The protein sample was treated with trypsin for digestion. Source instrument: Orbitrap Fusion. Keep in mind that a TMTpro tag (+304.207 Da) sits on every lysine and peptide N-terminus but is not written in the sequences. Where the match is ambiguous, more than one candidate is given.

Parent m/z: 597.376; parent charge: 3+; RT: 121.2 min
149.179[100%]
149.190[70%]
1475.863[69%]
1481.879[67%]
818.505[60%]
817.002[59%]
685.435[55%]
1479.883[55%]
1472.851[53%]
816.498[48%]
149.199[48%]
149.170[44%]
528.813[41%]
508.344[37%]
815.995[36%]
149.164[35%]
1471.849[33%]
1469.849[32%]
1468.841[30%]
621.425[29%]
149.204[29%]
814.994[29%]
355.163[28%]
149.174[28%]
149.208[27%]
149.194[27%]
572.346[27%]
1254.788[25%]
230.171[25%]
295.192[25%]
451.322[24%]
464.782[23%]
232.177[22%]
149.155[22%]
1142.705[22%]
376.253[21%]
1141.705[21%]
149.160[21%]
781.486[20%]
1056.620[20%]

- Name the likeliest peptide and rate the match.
  AGRIPEQILGK 99%

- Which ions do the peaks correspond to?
  295.192: b3++
355.163: int PEQ
376.253: b1+
451.322: y1+
464.782: b6++
508.344: y2+
528.813: b7++
572.346: b3-NH3+
621.425: y3+
685.435: b4-NH3+
1056.620: b7+

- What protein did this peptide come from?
  Dual specificity mitogen-activated protein kinase kinase 1 (Map2k1, P31938), residues 158 to 168.

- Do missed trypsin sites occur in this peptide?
  The missed-cleavage count is 1, with no cut after R3.

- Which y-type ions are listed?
  y1, y2 and y3.

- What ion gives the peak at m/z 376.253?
  That peak, m/z 376.253, is b1+: the first residue (A), charge 1+.